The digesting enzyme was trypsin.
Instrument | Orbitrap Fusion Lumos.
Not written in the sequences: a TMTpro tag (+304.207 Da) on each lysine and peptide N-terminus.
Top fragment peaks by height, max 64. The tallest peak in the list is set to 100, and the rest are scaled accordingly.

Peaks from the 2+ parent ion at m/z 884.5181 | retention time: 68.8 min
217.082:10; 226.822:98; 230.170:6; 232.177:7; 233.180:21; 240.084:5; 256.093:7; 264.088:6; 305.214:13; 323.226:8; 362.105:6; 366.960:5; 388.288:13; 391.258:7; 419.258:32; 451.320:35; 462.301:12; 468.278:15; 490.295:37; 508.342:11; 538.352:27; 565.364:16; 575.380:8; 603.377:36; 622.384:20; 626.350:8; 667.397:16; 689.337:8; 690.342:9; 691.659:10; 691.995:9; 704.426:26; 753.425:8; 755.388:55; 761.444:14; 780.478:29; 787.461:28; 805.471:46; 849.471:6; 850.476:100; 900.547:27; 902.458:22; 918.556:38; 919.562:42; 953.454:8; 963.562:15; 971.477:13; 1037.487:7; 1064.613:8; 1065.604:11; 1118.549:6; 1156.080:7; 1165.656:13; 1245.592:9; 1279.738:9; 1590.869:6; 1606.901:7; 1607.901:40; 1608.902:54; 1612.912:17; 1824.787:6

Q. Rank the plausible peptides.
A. NALTTLPMGGGK (prob. 99%)

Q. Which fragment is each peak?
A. 451.320: y1 | 508.342: y2 | 565.364: y3 | 622.384: y4 | 753.425: y5 | 850.476: y6 | 963.562: y7 | 1064.613: y8 | 1165.656: y9 | 419.258: b1 | 490.295: b2 | 603.377: b3 | 704.426: b4 | 805.471: b5 | 918.556: b6 | 787.461: b5-H2O | 900.547: b6-H2O | 391.258: a1 | 462.301: a2 | 575.380: a3 | 305.214: tag ion | 919.562: b6 isotope

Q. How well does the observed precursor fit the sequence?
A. Taking 884.5178 as the calculated m/z, the error equals +0.4 ppm.

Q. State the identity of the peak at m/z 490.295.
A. m/z 490.295, ion b2, the first 2 residues (NA), charge 1+.